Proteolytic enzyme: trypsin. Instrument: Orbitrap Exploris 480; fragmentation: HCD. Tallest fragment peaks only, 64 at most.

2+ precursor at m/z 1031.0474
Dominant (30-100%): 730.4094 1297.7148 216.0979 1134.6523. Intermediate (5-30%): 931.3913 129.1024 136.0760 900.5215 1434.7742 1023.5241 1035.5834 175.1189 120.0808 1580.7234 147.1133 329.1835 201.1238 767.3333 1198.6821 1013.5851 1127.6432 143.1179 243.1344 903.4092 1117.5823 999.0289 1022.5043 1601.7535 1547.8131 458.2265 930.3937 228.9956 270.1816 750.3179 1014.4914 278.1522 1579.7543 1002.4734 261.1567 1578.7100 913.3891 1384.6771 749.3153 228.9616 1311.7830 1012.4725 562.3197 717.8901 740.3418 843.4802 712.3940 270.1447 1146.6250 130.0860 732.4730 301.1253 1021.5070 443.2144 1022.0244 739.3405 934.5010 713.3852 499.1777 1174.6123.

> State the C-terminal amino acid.
It is lysine (K).

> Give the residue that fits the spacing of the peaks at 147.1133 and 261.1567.
Gap 114.0434: asparagine (N), residue mass 114.0429.

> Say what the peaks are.
147.1133 -> y1; 261.1567 -> y2; 562.3197 -> y5; 730.4094 -> y7; 900.5215 -> y9; 1127.6432 -> y11; 1198.6821 -> y12; 1311.7830 -> y13; 216.0979 -> b2; 329.1835 -> b3; 458.2265 -> b4; 129.1024 -> y1-H2O; 130.0860 -> y1-NH3; 712.3940 -> y7-H2O; 713.3852 -> y7-NH3; 136.0760 -> Y immonium

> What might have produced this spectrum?
SQLEYELANLGIPASTLNK - very high, 99%

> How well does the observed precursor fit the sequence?
m/z calculated: 1031.0468. Resulting error: +0.6 ppm.

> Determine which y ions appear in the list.
y1, y2, y5, y7, y9, y11, y12 and y13.